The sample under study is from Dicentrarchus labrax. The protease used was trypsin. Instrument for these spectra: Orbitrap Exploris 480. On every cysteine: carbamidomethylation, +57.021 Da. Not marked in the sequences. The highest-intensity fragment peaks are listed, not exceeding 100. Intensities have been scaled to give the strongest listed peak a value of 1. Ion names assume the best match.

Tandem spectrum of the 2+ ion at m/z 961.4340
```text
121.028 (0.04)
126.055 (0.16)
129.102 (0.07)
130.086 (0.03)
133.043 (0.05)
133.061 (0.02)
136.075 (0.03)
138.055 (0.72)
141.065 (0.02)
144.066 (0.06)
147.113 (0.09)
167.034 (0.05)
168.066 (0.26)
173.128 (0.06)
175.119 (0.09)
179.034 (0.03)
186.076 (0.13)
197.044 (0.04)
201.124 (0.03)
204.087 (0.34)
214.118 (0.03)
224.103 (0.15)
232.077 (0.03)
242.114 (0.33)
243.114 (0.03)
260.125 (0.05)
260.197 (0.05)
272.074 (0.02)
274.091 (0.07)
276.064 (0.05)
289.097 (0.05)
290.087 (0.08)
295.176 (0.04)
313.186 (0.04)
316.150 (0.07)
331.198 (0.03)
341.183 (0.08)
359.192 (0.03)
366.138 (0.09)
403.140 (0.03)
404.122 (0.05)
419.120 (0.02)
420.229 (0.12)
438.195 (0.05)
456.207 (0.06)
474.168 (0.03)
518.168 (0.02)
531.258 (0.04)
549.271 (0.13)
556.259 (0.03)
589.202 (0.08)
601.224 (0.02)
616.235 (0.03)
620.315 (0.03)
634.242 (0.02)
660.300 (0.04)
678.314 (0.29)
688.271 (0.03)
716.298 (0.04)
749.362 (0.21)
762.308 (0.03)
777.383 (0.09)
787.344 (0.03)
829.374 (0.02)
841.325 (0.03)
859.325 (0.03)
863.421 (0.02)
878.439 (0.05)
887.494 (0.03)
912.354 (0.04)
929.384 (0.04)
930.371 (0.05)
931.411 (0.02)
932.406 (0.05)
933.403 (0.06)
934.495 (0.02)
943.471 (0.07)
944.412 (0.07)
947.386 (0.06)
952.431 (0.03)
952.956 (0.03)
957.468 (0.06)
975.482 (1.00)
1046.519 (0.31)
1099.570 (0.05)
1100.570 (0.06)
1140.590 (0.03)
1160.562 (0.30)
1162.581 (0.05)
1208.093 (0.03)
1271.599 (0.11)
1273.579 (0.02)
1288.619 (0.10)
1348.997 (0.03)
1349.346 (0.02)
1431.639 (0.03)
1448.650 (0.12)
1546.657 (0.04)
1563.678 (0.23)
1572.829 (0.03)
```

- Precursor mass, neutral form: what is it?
  1920.853 Da, the result of (m/z minus 1.00728) times 2.

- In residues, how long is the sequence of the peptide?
  17 residues long.

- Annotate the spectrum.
  147.113: y1
260.197: y2
420.229: y3
549.271: y4
678.314: y5
777.383: y6
975.482: y8
1046.519: y9
1160.562: y10
1288.619: y11
1448.650: y12
1563.678: y13
260.125: b3
359.192: b4
762.308: b7
947.386: b9
129.102: y1-H2O
130.086: y1-NH3
531.258: y4-H2O
660.300: y5-H2O
957.468: y8-H2O
1271.599: y11-NH3
1546.657: y13-NH3
141.065: b2-H2O
242.114: b3-H2O
341.183: b4-H2O
456.207: b5-H2O
616.235: b6-H2O
859.325: b8-NH3
929.384: b9-H2O
930.371: b9-NH3
331.198: a4
952.431: parent-H2O++
173.128: internal TV-CO
201.124: internal TV
276.064: internal DC
289.097: internal CQ
316.150: internal TVD
403.140: internal CQN
404.122: internal DCQ
518.168: internal DCQN
556.259: internal PTVEE
133.043: imm. C(cam)

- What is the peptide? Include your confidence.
  GTTVDCQNAPTVEECLK (prob. 99%)

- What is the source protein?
  Serotransferrin (A0A8C4EL87), residues 397 to 413 (shared; other genes: 5).

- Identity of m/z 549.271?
  The ion observed at m/z 549.271 is y4. It represents the last 4 residues (ECLK), charge 1+.